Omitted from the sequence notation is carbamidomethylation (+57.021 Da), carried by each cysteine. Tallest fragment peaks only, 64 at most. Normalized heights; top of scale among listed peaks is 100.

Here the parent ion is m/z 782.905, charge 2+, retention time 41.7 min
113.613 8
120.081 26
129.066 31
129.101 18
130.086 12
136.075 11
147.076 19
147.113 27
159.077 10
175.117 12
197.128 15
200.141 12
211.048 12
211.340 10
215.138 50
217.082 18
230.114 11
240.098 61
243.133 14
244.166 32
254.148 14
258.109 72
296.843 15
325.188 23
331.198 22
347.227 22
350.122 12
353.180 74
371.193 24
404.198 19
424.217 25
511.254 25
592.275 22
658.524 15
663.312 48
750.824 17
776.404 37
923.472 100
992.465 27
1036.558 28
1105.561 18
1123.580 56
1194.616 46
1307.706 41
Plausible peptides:
1. EQLASIFLACTSPK	firm
Chemical formula: C69H113N17O22S
Calculated mass: 1563.7967 Da
Bonds covered: 11 of 13
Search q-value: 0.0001
Protein: Probable ATP-dependent RNA helicase DDX52 (Ddx52, Q8K301)
Observed mass: 1563.795 Da
Annotation:
147.11  y1
244.17  y2
331.20  y3
592.28  y5
663.31  y6
776.40  y7
923.47  y8
1036.56  y9
1123.58  y10
1194.62  y11
1307.71  y12
258.11  b2
371.19  b3
129.10  y1-H2O
130.09  y1-NH3
1105.56  y10-H2O
240.10  b2-H2O
353.18  b3-H2O
424.22  b4-H2O
511.25  b5-H2O
230.11  a2
159.08  internal-AS
120.08  F immonium

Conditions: The sample comes from Mus musculus. Cleavage enzyme: trypsin. Which instrument and fragmentation? Q Exactive and HCD.